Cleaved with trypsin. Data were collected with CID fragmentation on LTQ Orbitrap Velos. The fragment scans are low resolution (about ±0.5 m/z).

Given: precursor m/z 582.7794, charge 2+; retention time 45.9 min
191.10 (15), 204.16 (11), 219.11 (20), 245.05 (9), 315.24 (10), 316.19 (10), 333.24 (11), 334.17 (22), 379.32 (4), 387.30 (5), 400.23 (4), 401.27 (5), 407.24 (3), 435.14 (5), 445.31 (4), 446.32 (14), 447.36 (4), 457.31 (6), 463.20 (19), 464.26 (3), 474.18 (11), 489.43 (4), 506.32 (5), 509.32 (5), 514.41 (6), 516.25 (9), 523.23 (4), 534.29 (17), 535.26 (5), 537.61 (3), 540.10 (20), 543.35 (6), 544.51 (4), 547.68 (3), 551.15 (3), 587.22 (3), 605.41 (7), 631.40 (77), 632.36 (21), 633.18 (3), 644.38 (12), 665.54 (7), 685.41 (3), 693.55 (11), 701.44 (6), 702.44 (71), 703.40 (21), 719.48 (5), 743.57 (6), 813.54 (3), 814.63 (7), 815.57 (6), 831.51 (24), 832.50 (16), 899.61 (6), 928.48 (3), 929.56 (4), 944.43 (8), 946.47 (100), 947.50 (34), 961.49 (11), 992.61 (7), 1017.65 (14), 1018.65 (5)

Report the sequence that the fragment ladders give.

The 2+ precursor at m/z 582.7794 corresponds to a neutral mass of 1163.544 Da.

With water plus a proton (19.018) as the starting point, the y ladder from the C-terminus reads:
y2 204.16: +185.14 = a gap that could be A + N, or G + K/Q
y3 333.24: +129.08 = E
y4 446.32: +113.08 = L/I
y6 631.40: +185.08 = a gap that could be A + N, or G + K/Q
y7 702.44: +71.04 = A
y8 831.51: +129.07 = E
y9 946.47: +114.96 = D
y10 1017.65: +71.18 = A
Delta mass, final y ion to intact peptide (MH+): 146.90 = F

b ladder (N-terminus first), start = proton (1.007):
b2 219.11: +218.10 = a gap that could be A + F, or A + M(+15.99), or M + S
b3 334.17: +115.06 = D
b4 463.20: +129.03 = E
b5 534.29: +71.09 = A
b6 605.41: +71.12 = A
b7 719.48: +114.07 = N
b9 961.49: +242.01 = a gap that could be E + L/I, or K/Q + N
How far from the last b ion to MH+ minus water? 185.05 = a gap that could be A + N, or G + K/Q

Sequence with mass gaps: FADEAANLE<185.14>. Read L as L or I.

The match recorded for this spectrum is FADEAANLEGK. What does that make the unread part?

Gap 185.14 -> GK (185.116)
Whole peptide: calculated 1163.546 Da, measured 1163.544.

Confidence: very strong, 99%
Peak identities:
ion	m/z
y2 +GK	204.16
y3 +E	333.24
y4 +L	446.32
y6 +AN	631.40
y7 +A	702.44
y8 +E	831.51
y9 +D	946.47
y10 +A	1017.65
y10^2	509.32
b2 +FA	219.11
b3 +D	334.17
b4 +E	463.20
b5 +A	534.29
b6 +A	605.41
b7 +N	719.48
b9 +LE	961.49
y3-18	315.24
y5-17	543.35
y7-17	685.41
y8-18	813.54
y9-18	928.48
y9-17	929.56
b4-18	445.31
b5-18	516.25
b6-18	587.22
b7-18	701.44
b9-17	944.43
a2	191.10
a5	506.32
y4+i	447.36
b4+i	464.26
b5+i	535.26
y6+i	632.36
y7+i	703.40
y9+i	947.50